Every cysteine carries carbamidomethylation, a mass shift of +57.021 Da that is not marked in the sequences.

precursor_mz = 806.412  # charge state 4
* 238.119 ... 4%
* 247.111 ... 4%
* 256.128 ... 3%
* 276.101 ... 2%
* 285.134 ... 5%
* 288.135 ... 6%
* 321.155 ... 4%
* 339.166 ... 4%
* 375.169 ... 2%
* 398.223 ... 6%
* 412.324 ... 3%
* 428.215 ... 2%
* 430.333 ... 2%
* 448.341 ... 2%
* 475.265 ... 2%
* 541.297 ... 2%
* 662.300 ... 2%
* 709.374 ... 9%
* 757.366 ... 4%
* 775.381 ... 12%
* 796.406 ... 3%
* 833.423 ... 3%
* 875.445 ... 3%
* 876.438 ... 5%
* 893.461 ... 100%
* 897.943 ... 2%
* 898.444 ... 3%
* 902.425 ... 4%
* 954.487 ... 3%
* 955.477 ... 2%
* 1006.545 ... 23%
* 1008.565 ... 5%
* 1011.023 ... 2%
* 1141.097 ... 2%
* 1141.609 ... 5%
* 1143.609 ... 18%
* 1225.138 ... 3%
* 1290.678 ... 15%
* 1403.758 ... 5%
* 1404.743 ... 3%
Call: VM(ox)QTWLPASTALLEMMIFHLPSPHTAQR 99%
Modified residues: oxidation on M2 | Calculated mass: 3221.6188 Da | Bond coverage: 16 of 27 | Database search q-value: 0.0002 | Observed mass: 3221.619 Da | Residues the ladder does not order: V1-M2, T4-W5, P7-A11, P23-H24, T25-R28
Fragment matches: {"238.12": "int(PAS-H2O)", "247.11": "b2+", "256.13": "int(PAS)", "276.10": "int(M(ox)Q)", "285.13": "int(FH)", "288.14": "int(TW)", "375.17": "b3+", "428.22": "int(PASTA)", "475.27": "y4+", "541.30": "int(PASTAL)", "662.30": "b5+", "709.37": "y6+", "757.37": "b6-H2O+", "775.38": "b6+", "796.41": "y7+", "833.42": "y14++", "875.45": "y8-H2O+", "876.44": "y8-NH3+", "893.46": "y8+", "897.94": "y15++", "898.44": "y15++ iso1", "954.49": "y16++", "1006.55": "y9+", "1011.02": "y17++", "1143.61": "y10+", "1290.68": "y11+", "1403.76": "y12+"}

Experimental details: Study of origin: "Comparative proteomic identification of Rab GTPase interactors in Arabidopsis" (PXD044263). The origin of the sample is Arabidopsis thaliana. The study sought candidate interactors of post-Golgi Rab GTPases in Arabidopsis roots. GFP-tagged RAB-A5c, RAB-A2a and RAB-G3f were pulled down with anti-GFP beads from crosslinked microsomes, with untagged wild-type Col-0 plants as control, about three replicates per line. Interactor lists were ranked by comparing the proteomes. Sample conditions: strain: Col-0; material: roots; treatment: naphthyl acetic acid; dose: 5 µM; time: 3 days after treatment (17 days growth); medium: 0.3x Murashige and Skoog, 1% sucrose, liquid; extract: anti-GFP co-immunoprecipitation of crosslinked microsomes. Enzymatic digestion was performed using trypsin. The data come from Q Exactive.